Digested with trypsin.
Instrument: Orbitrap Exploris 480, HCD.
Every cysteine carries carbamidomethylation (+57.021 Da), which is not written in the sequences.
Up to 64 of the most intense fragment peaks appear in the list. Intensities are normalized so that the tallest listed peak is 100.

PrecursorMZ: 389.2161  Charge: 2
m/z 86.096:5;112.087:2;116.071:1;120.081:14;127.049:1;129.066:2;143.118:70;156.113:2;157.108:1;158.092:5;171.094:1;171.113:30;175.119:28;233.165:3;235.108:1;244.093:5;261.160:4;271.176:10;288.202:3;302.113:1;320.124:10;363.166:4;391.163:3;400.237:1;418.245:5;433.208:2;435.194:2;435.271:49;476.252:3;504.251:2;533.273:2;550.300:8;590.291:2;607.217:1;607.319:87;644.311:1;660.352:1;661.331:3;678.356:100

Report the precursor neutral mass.
The expression (m/z − 1.00728) × 2 evaluates to 776.418 Da.

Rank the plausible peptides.
VAGDFLR
Chance of being right: 99%

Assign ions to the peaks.
678.356 y6
607.319 y5
143.118 a2
435.271 y3
171.113 b2
175.119 y1
120.081 immonium F
271.176 y2-NH3
320.124 int(GDF)
550.300 y4
244.093 int(AGD)
86.096 immonium L/I
158.092 y1-NH3
418.245 y3-NH3
261.160 int(FL)
391.163 int(AGDF)
661.331 y6-NH3
288.202 y2
233.165 int(FL-CO)
112.087 immonium R-NH3
129.066 int(AG)
590.291 y5-NH3
533.273 y4-NH3
433.208 int(GDFL)
157.108 y1-H2O
660.352 y6-H2O